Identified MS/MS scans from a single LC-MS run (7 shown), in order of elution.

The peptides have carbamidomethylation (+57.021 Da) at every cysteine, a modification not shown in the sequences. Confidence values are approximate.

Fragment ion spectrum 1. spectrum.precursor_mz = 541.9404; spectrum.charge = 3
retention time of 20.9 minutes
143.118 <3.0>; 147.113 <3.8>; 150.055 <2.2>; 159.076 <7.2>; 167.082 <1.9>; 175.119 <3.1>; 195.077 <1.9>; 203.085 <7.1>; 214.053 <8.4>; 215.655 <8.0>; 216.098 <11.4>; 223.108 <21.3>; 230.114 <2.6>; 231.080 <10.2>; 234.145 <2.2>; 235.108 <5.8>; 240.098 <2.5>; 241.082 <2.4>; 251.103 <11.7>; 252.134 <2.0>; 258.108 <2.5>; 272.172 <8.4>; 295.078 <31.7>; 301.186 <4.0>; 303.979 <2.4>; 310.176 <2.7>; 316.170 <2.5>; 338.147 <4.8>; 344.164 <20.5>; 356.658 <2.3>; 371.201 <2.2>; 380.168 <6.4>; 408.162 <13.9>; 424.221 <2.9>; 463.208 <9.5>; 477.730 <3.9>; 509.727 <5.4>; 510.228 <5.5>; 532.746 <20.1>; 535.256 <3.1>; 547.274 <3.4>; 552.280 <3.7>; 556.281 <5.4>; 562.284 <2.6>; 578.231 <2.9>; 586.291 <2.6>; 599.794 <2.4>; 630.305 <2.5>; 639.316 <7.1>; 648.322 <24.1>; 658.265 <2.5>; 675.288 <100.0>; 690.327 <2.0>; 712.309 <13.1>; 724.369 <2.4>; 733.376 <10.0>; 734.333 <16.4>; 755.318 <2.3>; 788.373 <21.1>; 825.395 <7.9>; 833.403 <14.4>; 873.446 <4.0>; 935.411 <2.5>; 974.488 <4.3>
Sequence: SAGLPSHTSSISQHSK (firm)
Fragment matches:
143.118 <3.0> ?; 147.113 <3.8> y1; 150.055 <2.2> ?; 159.076 <7.2> b2; 167.082 <1.9> ?; 175.119 <3.1> ?; 195.077 <1.9> ?; 203.085 <7.1> ?; 214.053 <8.4> ?; 215.655 <8.0> ?; 216.098 <11.4> b3; 223.108 <21.3> ?; 230.114 <2.6> ?; 231.080 <10.2> ?; 234.145 <2.2> y2; 235.108 <5.8> ?; 240.098 <2.5> ?; 241.082 <2.4> ?; 251.103 <11.7> ?; 252.134 <2.0> ?; 258.108 <2.5> ?; 272.172 <8.4> ?; 295.078 <31.7> ?; 301.186 <4.0> ?; 303.979 <2.4> ?; 310.176 <2.7> ?; 316.170 <2.5> ?; 338.147 <4.8> ?; 344.164 <20.5> ?; 356.658 <2.3> ?; 371.201 <2.2> y3; 380.168 <6.4> ?; 408.162 <13.9> ?; 424.221 <2.9> ?; 463.208 <9.5> ?; 477.730 <3.9> ?; 509.727 <5.4> ?; 510.228 <5.5> ?; 532.746 <20.1> ?; 535.256 <3.1> ?; 547.274 <3.4> y10-H2O²⁺; 552.280 <3.7> ?; 556.281 <5.4> y10²⁺; 562.284 <2.6> ?; 578.231 <2.9> ?; 586.291 <2.6> y5; 599.794 <2.4> y11²⁺; 630.305 <2.5> ?; 639.316 <7.1> y12-H2O²⁺; 648.322 <24.1> y12²⁺; 658.265 <2.5> ?; 675.288 <100.0> ?; 690.327 <2.0> ?; 712.309 <13.1> ?; 724.369 <2.4> y14-H2O²⁺; 733.376 <10.0> y14²⁺; 734.333 <16.4> ?; 755.318 <2.3> ?; 788.373 <21.1> ?; 825.395 <7.9> ?; 833.403 <14.4> ?; 873.446 <4.0> y8; 935.411 <2.5> ?; 974.488 <4.3> y9
Another precursor seems to contribute: M[+15.9949]M[+15.9949]IPDCQR, 2+, precursor 541.72. Ions: y1 175.119, b2 295.078, b3 408.162, y3 463.208, y4 578.231, y5 675.288, y6 788.373, y7 935.411

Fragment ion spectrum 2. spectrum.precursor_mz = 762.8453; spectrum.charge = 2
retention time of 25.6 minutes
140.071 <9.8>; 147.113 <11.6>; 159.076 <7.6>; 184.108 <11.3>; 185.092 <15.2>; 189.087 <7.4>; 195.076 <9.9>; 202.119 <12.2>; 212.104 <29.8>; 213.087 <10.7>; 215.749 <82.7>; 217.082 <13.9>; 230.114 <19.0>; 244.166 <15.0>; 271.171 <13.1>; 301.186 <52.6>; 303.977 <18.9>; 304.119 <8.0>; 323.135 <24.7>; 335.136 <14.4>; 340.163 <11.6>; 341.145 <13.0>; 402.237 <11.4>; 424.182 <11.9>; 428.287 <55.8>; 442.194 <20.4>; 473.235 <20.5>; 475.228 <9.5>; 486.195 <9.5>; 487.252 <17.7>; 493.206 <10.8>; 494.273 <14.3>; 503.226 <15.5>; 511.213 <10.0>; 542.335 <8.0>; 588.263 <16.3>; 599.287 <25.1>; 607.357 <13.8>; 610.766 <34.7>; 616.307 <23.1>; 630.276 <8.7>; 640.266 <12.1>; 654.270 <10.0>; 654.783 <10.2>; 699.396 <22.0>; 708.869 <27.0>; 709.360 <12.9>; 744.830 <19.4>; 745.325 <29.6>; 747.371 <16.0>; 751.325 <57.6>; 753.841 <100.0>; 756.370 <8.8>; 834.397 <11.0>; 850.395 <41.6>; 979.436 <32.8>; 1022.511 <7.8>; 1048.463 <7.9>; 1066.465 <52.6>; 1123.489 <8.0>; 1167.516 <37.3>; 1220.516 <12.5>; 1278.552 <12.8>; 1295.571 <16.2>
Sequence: QTQTSEVYDGDGPK (firm)
Fragment matches:
140.071 <9.8> ?; 147.113 <11.6> y1; 159.076 <7.6> ?; 184.108 <11.3> ?; 185.092 <15.2> ?; 189.087 <7.4> int(TS); 195.076 <9.9> ?; 202.119 <12.2> a2; 212.104 <29.8> b2-H2O; 213.087 <10.7> b2-NH3; 215.749 <82.7> ?; 217.082 <13.9> int(SE); 230.114 <19.0> b2; 244.166 <15.0> y2; 271.171 <13.1> ?; 301.186 <52.6> y3; 303.977 <18.9> ?; 304.119 <8.0> ?; 323.135 <24.7> ?; 335.136 <14.4> ?; 340.163 <11.6> b3-H2O; 341.145 <13.0> b3-NH3; 402.237 <11.4> ?; 424.182 <11.9> ?; 428.287 <55.8> ?; 442.194 <20.4> b4-NH3; 473.235 <20.5> y5; 475.228 <9.5> ?; 486.195 <9.5> ?; 487.252 <17.7> ?; 493.206 <10.8> ?; 494.273 <14.3> ?; 503.226 <15.5> ?; 511.213 <10.0> ?; 542.335 <8.0> ?; 588.263 <16.3> y6; 599.287 <25.1> ?; 607.357 <13.8> ?; 610.766 <34.7> ?; 616.307 <23.1> ?; 630.276 <8.7> ?; 640.266 <12.1> ?; 654.270 <10.0> ?; 654.783 <10.2> ?; 699.396 <22.0> ?; 708.869 <27.0> ?; 709.360 <12.9> ?; 744.830 <19.4> ?; 745.325 <29.6> ?; 747.371 <16.0> ?; 751.325 <57.6> y7; 753.841 <100.0> parent-H2O²⁺; 756.370 <8.8> ?; 834.397 <11.0> ?; 850.395 <41.6> y8; 979.436 <32.8> y9; 1022.511 <7.8> ?; 1048.463 <7.9> y10-H2O; 1066.465 <52.6> y10; 1123.489 <8.0> ?; 1167.516 <37.3> y11; 1220.516 <12.5> ?; 1278.552 <12.8> y12-NH3; 1295.571 <16.2> y12

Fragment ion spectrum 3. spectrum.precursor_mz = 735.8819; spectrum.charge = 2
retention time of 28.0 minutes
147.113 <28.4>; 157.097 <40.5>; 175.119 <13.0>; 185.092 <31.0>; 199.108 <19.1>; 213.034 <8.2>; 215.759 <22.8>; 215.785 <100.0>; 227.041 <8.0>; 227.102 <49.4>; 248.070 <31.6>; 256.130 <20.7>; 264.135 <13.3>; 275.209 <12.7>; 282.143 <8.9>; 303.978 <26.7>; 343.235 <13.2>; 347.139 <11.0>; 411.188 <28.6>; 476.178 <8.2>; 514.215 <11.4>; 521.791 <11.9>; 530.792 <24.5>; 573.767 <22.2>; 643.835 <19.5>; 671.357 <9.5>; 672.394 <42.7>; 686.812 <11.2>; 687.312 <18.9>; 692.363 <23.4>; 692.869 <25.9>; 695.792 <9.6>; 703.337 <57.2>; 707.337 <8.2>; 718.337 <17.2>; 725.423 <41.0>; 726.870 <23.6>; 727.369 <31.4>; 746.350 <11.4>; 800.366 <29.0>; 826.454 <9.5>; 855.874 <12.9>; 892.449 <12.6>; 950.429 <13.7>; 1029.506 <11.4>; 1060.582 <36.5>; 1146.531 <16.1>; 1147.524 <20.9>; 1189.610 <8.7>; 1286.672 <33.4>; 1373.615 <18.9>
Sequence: SPPEPHTPPSTPVK (firm)
Fragment matches:
147.113 <28.4> y1; 157.097 <40.5> a2; 175.119 <13.0> ?; 185.092 <31.0> b2; 199.108 <19.1> ?; 213.034 <8.2> ?; 215.759 <22.8> ?; 215.785 <100.0> ?; 227.041 <8.0> ?; 227.102 <49.4> ?; 248.070 <31.6> ?; 256.130 <20.7> ?; 264.135 <13.3> b3-H2O; 275.209 <12.7> ?; 282.143 <8.9> b3; 303.978 <26.7> ?; 343.235 <13.2> y3; 347.139 <11.0> ?; 411.188 <28.6> b4; 476.178 <8.2> ?; 514.215 <11.4> ?; 521.791 <11.9> y10-H2O²⁺; 530.792 <24.5> y10²⁺; 573.767 <22.2> ?; 643.835 <19.5> y12²⁺; 671.357 <9.5> ?; 672.394 <42.7> ?; 686.812 <11.2> ?; 687.312 <18.9> ?; 692.363 <23.4> y13²⁺; 692.869 <25.9> y13²⁺ 13C; 695.792 <9.6> ?; 703.337 <57.2> ?; 707.337 <8.2> ?; 718.337 <17.2> ?; 725.423 <41.0> y7; 726.870 <23.6> parent-H2O²⁺; 727.369 <31.4> parent-NH3²⁺; 746.350 <11.4> b7; 800.366 <29.0> ?; 826.454 <9.5> y8; 855.874 <12.9> ?; 892.449 <12.6> ?; 950.429 <13.7> ?; 1029.506 <11.4> ?; 1060.582 <36.5> y10; 1146.531 <16.1> ?; 1147.524 <20.9> ?; 1189.610 <8.7> y11; 1286.672 <33.4> y12; 1373.615 <18.9> ?

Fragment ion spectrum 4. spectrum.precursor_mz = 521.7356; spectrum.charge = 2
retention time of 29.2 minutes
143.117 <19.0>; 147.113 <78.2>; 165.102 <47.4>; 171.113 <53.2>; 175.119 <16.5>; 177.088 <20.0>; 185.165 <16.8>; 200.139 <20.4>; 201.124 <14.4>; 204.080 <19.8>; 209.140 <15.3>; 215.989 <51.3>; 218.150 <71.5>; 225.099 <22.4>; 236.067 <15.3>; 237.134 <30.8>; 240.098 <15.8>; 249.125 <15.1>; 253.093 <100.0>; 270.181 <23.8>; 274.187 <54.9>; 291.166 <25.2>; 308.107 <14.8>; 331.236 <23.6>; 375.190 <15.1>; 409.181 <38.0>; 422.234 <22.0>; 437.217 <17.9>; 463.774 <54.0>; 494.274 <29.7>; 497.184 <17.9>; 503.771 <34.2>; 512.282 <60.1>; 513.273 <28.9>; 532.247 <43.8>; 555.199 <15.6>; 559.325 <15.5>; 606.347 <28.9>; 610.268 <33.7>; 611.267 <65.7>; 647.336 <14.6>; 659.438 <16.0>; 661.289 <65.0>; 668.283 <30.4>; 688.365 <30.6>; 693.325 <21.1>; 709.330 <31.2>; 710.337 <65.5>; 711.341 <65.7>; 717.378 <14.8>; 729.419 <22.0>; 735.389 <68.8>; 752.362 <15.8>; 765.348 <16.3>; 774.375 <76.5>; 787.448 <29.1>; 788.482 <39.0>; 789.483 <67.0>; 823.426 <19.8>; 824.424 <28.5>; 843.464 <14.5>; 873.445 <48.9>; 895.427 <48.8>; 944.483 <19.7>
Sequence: CAADHLPTTG (good)
Fragment matches:
143.117 <19.0> ?; 147.113 <78.2> ?; 165.102 <47.4> ?; 171.113 <53.2> ?; 175.119 <16.5> ?; 177.088 <20.0> y2; 185.165 <16.8> ?; 200.139 <20.4> ?; 201.124 <14.4> ?; 204.080 <19.8> a2; 209.140 <15.3> ?; 215.989 <51.3> ?; 218.150 <71.5> ?; 225.099 <22.4> ?; 236.067 <15.3> ?; 237.134 <30.8> ?; 240.098 <15.8> ?; 249.125 <15.1> ?; 253.093 <100.0> ?; 270.181 <23.8> ?; 274.187 <54.9> ?; 291.166 <25.2> ?; 308.107 <14.8> ?; 331.236 <23.6> ?; 375.190 <15.1> y4; 409.181 <38.0> ?; 422.234 <22.0> ?; 437.217 <17.9> ?; 463.774 <54.0> ?; 494.274 <29.7> ?; 497.184 <17.9> ?; 503.771 <34.2> ?; 512.282 <60.1> ?; 513.273 <28.9> ?; 532.247 <43.8> ?; 555.199 <15.6> b5; 559.325 <15.5> ?; 606.347 <28.9> ?; 610.268 <33.7> ?; 611.267 <65.7> ?; 647.336 <14.6> ?; 659.438 <16.0> ?; 661.289 <65.0> ?; 668.283 <30.4> b6; 688.365 <30.6> ?; 693.325 <21.1> ?; 709.330 <31.2> ?; 710.337 <65.5> ?; 711.341 <65.7> ?; 717.378 <14.8> ?; 729.419 <22.0> ?; 735.389 <68.8> ?; 752.362 <15.8> ?; 765.348 <16.3> ?; 774.375 <76.5> ?; 787.448 <29.1> ?; 788.482 <39.0> ?; 789.483 <67.0> ?; 823.426 <19.8> ?; 824.424 <28.5> ?; 843.464 <14.5> ?; 873.445 <48.9> ?; 895.427 <48.8> ?; 944.483 <19.7> ?
Another precursor seems to contribute: FCETTIGSK, 2+, precursor 521.75. Ions: y1 147.113, y3 291.166, b2 308.107, y6 606.347, y7 735.389, y8 895.427

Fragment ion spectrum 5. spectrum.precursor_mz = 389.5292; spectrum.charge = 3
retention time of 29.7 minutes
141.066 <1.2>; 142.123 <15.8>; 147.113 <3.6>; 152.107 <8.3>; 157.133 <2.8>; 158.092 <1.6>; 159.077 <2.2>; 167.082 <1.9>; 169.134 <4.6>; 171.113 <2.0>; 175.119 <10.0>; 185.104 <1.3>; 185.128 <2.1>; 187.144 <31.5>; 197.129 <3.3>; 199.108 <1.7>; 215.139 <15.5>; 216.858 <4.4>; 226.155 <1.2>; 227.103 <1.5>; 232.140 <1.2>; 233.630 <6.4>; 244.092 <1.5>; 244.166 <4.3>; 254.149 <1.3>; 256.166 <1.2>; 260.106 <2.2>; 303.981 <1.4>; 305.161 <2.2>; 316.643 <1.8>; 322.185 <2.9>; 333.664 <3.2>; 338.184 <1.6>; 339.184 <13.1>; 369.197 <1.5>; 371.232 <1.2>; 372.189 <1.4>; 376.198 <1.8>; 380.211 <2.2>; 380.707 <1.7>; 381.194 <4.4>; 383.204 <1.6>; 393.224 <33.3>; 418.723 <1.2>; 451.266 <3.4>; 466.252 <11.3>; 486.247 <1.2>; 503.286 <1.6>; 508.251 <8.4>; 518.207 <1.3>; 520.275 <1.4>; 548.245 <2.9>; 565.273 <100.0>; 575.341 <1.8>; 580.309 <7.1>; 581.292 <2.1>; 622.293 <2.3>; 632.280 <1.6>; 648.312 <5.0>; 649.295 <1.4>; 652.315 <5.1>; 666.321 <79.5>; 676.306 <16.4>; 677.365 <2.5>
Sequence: AGMAAIADPHGR (good)
Fragment matches:
141.066 <1.2> ?; 142.123 <15.8> ?; 147.113 <3.6> ?; 152.107 <8.3> ?; 157.133 <2.8> ?; 158.092 <1.6> y1-NH3; 159.077 <2.2> ?; 167.082 <1.9> ?; 169.134 <4.6> ?; 171.113 <2.0> ?; 175.119 <10.0> y1; 185.104 <1.3> y3²⁺; 185.128 <2.1> ?; 187.144 <31.5> ?; 197.129 <3.3> ?; 199.108 <1.7> ?; 215.139 <15.5> ?; 216.858 <4.4> ?; 226.155 <1.2> ?; 227.103 <1.5> ?; 232.140 <1.2> y2; 233.630 <6.4> y4²⁺; 244.092 <1.5> ?; 244.166 <4.3> ?; 254.149 <1.3> ?; 256.166 <1.2> ?; 260.106 <2.2> b3; 303.981 <1.4> ?; 305.161 <2.2> ?; 316.643 <1.8> ?; 322.185 <2.9> ?; 333.664 <3.2> ?; 338.184 <1.6> ?; 339.184 <13.1> ?; 369.197 <1.5> y3; 371.232 <1.2> ?; 372.189 <1.4> ?; 376.198 <1.8> ?; 380.211 <2.2> ?; 380.707 <1.7> ?; 381.194 <4.4> ?; 383.204 <1.6> y7²⁺; 393.224 <33.3> ?; 418.723 <1.2> y8²⁺; 451.266 <3.4> ?; 466.252 <11.3> y4; 486.247 <1.2> ?; 503.286 <1.6> ?; 508.251 <8.4> ?; 518.207 <1.3> ?; 520.275 <1.4> ?; 548.245 <2.9> ?; 565.273 <100.0> ?; 575.341 <1.8> ?; 580.309 <7.1> ?; 581.292 <2.1> ?; 622.293 <2.3> ?; 632.280 <1.6> ?; 648.312 <5.0> ?; 649.295 <1.4> ?; 652.315 <5.1> y6; 666.321 <79.5> ?; 676.306 <16.4> ?; 677.365 <2.5> ?

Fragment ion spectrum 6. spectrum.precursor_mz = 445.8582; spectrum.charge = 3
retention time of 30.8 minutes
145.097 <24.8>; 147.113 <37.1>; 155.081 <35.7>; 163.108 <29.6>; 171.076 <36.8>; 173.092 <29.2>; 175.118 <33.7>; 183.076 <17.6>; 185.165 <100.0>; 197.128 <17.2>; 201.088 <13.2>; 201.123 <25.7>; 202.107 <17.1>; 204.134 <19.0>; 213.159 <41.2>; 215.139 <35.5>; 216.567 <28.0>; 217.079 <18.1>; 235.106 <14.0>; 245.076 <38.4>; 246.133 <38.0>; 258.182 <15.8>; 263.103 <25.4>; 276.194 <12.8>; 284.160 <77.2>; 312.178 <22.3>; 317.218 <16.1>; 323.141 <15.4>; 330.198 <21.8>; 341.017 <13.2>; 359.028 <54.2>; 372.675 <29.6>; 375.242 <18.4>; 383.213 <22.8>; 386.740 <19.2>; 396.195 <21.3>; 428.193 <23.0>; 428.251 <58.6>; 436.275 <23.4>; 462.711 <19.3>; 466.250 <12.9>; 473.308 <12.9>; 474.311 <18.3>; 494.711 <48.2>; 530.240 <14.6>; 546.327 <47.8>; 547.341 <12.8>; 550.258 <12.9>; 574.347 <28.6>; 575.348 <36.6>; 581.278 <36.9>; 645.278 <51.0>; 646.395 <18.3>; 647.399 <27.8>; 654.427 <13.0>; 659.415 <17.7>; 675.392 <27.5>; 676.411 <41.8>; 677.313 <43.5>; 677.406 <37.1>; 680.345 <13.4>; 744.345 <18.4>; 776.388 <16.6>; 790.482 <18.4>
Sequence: EAFDEVDM[+15.9949]AHR (firm)
Fragment matches:
145.097 <24.8> ?; 147.113 <37.1> ?; 155.081 <35.7> ?; 163.108 <29.6> ?; 171.076 <36.8> ?; 173.092 <29.2> a2; 175.118 <33.7> y1; 183.076 <17.6> b2-H2O; 185.165 <100.0> ?; 197.128 <17.2> ?; 201.088 <13.2> b2; 201.123 <25.7> ?; 202.107 <17.1> ?; 204.134 <19.0> ?; 213.159 <41.2> ?; 215.139 <35.5> ?; 216.567 <28.0> ?; 217.079 <18.1> ?; 235.106 <14.0> ?; 245.076 <38.4> ?; 246.133 <38.0> ?; 258.182 <15.8> ?; 263.103 <25.4> ?; 276.194 <12.8> ?; 284.160 <77.2> ?; 312.178 <22.3> y2; 317.218 <16.1> ?; 323.141 <15.4> y5²⁺; 330.198 <21.8> ?; 341.017 <13.2> ?; 359.028 <54.2> ?; 372.675 <29.6> y6²⁺; 375.242 <18.4> ?; 383.213 <22.8> y3; 386.740 <19.2> ?; 396.195 <21.3> ?; 428.193 <23.0> y7-H2O²⁺; 428.251 <58.6> ?; 436.275 <23.4> ?; 462.711 <19.3> y8-CH4SO²⁺; 466.250 <12.9> y4-CH4SO; 473.308 <12.9> ?; 474.311 <18.3> ?; 494.711 <48.2> y8²⁺; 530.240 <14.6> y4; 546.327 <47.8> ?; 547.341 <12.8> ?; 550.258 <12.9> ?; 574.347 <28.6> ?; 575.348 <36.6> ?; 581.278 <36.9> y5-CH4SO; 645.278 <51.0> y5; 646.395 <18.3> ?; 647.399 <27.8> ?; 654.427 <13.0> ?; 659.415 <17.7> ?; 675.392 <27.5> ?; 676.411 <41.8> ?; 677.313 <43.5> ?; 677.406 <37.1> ?; 680.345 <13.4> y6-CH4SO; 744.345 <18.4> y6; 776.388 <16.6> ?; 790.482 <18.4> ?

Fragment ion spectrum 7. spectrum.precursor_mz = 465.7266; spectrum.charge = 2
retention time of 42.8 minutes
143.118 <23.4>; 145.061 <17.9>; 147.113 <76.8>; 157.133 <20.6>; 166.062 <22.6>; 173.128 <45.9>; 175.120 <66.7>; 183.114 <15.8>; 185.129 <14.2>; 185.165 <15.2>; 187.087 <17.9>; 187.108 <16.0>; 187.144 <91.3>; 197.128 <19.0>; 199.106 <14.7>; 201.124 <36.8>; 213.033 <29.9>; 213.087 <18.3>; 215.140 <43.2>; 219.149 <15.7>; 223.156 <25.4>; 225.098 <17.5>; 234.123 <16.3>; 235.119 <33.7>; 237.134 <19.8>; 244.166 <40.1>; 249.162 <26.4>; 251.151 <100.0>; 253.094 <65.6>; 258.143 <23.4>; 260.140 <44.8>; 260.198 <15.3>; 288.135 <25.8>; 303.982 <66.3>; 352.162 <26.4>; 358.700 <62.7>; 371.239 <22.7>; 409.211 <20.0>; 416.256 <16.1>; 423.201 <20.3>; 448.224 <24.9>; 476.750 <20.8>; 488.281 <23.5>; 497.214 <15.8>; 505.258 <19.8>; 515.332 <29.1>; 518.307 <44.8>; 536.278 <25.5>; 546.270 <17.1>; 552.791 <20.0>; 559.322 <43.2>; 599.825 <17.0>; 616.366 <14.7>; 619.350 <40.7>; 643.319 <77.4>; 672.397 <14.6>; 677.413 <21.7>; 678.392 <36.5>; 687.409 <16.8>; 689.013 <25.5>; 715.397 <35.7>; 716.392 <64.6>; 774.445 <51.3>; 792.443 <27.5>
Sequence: TWPHFDK (good)
Fragment matches:
143.118 <23.4> ?; 145.061 <17.9> ?; 147.113 <76.8> y1; 157.133 <20.6> ?; 166.062 <22.6> ?; 173.128 <45.9> ?; 175.120 <66.7> ?; 183.114 <15.8> ?; 185.129 <14.2> ?; 185.165 <15.2> ?; 187.087 <17.9> ?; 187.108 <16.0> ?; 187.144 <91.3> ?; 197.128 <19.0> ?; 199.106 <14.7> ?; 201.124 <36.8> ?; 213.033 <29.9> ?; 213.087 <18.3> ?; 215.140 <43.2> ?; 219.149 <15.7> ?; 223.156 <25.4> ?; 225.098 <17.5> ?; 234.123 <16.3> ?; 235.119 <33.7> ?; 237.134 <19.8> ?; 244.166 <40.1> ?; 249.162 <26.4> ?; 251.151 <100.0> ?; 253.094 <65.6> ?; 258.143 <23.4> ?; 260.140 <44.8> a2; 260.198 <15.3> ?; 288.135 <25.8> b2; 303.982 <66.3> ?; 352.162 <26.4> ?; 358.700 <62.7> ?; 371.239 <22.7> ?; 409.211 <20.0> y3; 416.256 <16.1> ?; 423.201 <20.3> ?; 448.224 <24.9> ?; 476.750 <20.8> ?; 488.281 <23.5> ?; 497.214 <15.8> ?; 505.258 <19.8> ?; 515.332 <29.1> ?; 518.307 <44.8> ?; 536.278 <25.5> ?; 546.270 <17.1> y4; 552.791 <20.0> ?; 559.322 <43.2> ?; 599.825 <17.0> ?; 616.366 <14.7> ?; 619.350 <40.7> ?; 643.319 <77.4> y5; 672.397 <14.6> ?; 677.413 <21.7> ?; 678.392 <36.5> ?; 687.409 <16.8> ?; 689.013 <25.5> ?; 715.397 <35.7> ?; 716.392 <64.6> ?; 774.445 <51.3> ?; 792.443 <27.5> ?

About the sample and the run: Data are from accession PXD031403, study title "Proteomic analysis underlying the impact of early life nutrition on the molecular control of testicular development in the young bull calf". Sample organism: Bos taurus. Recorded for this sample: material: testes parenchyma. Cleaved with trypsin. Instrument used: Q Exactive. Fragmentation used: HCD.